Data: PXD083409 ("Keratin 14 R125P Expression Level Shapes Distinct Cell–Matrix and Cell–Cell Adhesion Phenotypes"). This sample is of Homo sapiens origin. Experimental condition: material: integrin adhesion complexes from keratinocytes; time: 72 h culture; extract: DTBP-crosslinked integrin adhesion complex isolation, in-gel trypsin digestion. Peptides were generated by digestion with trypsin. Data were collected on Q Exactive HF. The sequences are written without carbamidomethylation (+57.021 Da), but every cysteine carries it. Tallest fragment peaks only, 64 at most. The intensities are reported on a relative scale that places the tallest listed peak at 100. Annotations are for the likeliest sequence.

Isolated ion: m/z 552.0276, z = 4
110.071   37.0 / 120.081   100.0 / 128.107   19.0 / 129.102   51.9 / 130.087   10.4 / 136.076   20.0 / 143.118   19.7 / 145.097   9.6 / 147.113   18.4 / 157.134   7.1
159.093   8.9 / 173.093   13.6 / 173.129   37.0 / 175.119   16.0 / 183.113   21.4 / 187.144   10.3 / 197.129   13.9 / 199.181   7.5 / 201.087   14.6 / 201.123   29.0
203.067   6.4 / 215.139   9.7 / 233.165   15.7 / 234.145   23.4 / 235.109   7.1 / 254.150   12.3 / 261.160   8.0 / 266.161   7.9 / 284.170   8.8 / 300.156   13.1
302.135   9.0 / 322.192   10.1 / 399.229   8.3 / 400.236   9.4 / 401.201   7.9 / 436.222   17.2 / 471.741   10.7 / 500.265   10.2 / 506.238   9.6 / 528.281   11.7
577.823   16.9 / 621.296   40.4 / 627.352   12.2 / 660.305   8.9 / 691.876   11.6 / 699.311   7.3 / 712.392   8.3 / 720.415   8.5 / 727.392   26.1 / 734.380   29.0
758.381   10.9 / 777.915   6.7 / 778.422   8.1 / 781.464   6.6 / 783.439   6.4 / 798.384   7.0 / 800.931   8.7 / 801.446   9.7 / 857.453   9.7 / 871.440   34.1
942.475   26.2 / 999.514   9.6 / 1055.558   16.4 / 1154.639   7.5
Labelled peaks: y1 at 147.11; y2 at 234.15; y7 at 783.44; y9 at 999.51; y9^2 at 500.27; y1-H2O at 129.10; y1-NH3 at 130.09; imm(H) at 110.07; imm(Y) at 136.08; imm(W) at 159.09
Putative peptide: VKYWIQGDSESEAHLLDSK - 90%
Modifications: none; Theoretical neutral mass: 2204.0750 Da; Mass error: +2.9 ppm; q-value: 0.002; From protein: Integrin beta-4 (ITGB4, P16144); Taxon: Homo sapiens; Neutral mass: 2204.081 Da; Residues the ladder does not order: V1-E10, S11-E12, A13-D17